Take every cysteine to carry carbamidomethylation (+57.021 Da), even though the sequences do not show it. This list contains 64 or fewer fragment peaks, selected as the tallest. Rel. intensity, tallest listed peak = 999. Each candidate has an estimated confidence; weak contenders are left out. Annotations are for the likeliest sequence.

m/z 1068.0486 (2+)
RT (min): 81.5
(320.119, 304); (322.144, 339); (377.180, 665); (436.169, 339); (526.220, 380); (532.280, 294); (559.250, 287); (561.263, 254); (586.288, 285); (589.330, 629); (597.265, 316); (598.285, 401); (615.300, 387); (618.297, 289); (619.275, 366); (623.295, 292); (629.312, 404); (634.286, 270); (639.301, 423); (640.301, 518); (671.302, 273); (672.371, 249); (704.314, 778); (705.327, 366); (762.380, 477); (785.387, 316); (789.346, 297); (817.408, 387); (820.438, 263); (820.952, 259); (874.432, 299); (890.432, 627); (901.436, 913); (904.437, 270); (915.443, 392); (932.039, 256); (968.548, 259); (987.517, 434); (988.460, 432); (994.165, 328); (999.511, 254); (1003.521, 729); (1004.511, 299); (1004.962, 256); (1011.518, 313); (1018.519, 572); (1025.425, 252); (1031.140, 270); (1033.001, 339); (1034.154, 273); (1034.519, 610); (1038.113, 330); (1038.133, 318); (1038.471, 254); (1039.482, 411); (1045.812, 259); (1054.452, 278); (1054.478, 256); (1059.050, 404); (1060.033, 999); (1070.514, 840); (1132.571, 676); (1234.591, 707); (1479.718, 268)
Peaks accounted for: 532.280 = y4, 598.285 = b6-NH3, 615.300 = b6, 704.314 = y6, 762.380 = b7, 817.408 = y7, 890.432 = b8, 1003.521 = b9, 1059.050 = p-H2O 2+, 1132.571 = y10
ID: KDVSGQFQIAMLLGDVEER
Confidence: probable
Precursor mass error: +4.6 ppm
Explained intensity: 20%
Bonds covered: 7 of 18
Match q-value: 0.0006

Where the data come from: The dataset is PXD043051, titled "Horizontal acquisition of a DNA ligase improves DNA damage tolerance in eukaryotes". The sample originates from Adineta vaga. enzyme=trypsin. MS used: timsTOF Pro.